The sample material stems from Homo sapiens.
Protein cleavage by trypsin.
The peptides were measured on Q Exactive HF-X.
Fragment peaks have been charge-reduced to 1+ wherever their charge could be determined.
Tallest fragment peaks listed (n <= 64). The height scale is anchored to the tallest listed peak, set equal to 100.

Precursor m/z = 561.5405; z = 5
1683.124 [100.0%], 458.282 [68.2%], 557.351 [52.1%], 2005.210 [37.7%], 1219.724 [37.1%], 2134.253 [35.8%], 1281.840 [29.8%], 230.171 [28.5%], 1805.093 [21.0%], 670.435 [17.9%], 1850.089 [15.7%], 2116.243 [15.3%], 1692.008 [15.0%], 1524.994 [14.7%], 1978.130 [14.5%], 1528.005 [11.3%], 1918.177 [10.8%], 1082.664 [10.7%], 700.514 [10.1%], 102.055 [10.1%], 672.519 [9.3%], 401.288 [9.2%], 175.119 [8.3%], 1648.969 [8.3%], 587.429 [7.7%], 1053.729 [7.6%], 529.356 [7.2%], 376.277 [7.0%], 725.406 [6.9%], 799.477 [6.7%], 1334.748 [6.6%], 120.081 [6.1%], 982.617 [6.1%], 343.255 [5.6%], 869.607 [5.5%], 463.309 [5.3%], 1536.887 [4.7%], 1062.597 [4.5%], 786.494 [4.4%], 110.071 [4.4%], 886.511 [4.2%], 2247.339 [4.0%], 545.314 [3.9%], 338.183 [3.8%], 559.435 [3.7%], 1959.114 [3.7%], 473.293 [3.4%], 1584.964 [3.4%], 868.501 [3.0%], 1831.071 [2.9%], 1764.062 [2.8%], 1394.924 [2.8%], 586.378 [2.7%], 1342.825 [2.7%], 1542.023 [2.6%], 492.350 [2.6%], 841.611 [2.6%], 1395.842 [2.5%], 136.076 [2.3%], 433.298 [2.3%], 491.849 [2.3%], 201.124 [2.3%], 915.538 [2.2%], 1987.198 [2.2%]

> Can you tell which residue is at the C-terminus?
Lysine (K)

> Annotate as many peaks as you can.
y1 (376.277) | y2 (463.309) | y4 (725.406) | y5 (1082.664) | y6 (1219.724) | y7 (1334.748) | y8 (1692.008) | y9 (1805.093) | y10 (1918.177) | y11 (2005.210) | y12 (2134.253) | y13 (2247.339) | b1 (343.255) | b2 (458.282) | b3 (557.351) | b4 (670.435) | b5 (799.477) | b6 (886.511) | b10 (1584.964) | y11-18 (1987.198) | y12-18 (2116.243) | b6-18 (868.501) | a3 (529.356) | internal SL (201.124) | internal K[TMT6plex]D (473.293) | internal IK[TMT6plex]D (586.378) | E immonium (102.055) | H immonium (110.071) | F immonium (120.081) | cleaved tag (230.171)

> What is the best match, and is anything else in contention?
* [TMT6plex]-LDVLESLIK[TMT6plex]DHK[TMT6plex]DFSK[TMT6plex] | near certain, 99%

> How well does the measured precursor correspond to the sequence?
The theoretical value, m/z 561.5406, yields a relative error of -0.2 ppm.

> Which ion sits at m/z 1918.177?
The signal at m/z 1918.177 is annotated y10: the last 10 residues (LIKDHKDFSK), charge 1+.